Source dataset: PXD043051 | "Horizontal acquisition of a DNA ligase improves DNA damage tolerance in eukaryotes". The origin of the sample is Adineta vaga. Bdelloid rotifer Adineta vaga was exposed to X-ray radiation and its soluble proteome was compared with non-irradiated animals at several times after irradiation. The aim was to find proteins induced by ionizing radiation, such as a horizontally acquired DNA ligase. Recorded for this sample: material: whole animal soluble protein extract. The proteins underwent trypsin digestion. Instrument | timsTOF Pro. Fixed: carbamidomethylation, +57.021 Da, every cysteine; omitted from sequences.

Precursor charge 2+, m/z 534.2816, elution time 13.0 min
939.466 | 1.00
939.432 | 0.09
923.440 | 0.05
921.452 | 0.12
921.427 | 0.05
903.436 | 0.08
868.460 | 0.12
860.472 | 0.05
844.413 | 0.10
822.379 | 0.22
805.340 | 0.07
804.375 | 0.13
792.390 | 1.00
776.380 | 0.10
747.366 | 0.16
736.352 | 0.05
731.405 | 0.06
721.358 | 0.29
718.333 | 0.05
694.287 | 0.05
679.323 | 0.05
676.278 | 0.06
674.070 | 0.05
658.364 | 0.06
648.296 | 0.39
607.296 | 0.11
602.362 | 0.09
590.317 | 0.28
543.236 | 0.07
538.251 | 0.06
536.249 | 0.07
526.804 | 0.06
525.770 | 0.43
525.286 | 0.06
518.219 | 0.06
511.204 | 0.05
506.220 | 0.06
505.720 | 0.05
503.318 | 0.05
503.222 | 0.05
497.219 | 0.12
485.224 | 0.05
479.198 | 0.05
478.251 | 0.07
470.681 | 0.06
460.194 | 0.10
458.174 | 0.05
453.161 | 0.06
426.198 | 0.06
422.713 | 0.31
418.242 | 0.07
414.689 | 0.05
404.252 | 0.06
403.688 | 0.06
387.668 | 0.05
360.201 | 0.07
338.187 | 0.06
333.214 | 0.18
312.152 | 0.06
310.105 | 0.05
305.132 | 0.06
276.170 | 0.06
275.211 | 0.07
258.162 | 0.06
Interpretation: KFAMEQSVK
Match probability: 0.99
Competing matches: nothing close
Chemical formula: C47H78N12O14S
Monoisotopic mass: 1066.5481 Da
Matched intensity: 53%
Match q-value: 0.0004
Neutral mass: 1066.549 Da
Order taken from the database: none
Matched peaks: y(8) at 939.466, y(7) at 792.390, prec-NH3^2 at 525.770, y(6) at 721.358, y(5) at 590.317, b(7) at 822.379, y(3) at 333.214, b(7)-H2O at 804.375, b(8) at 921.452, b(5) at 607.296, b(8)-H2O at 903.436, b(4) at 478.251, b(2) at 276.170, prec-H2O^2 at 525.286, b(2)-H2O at 258.162, internal-FAME at 479.198, b(6)-NH3 at 718.333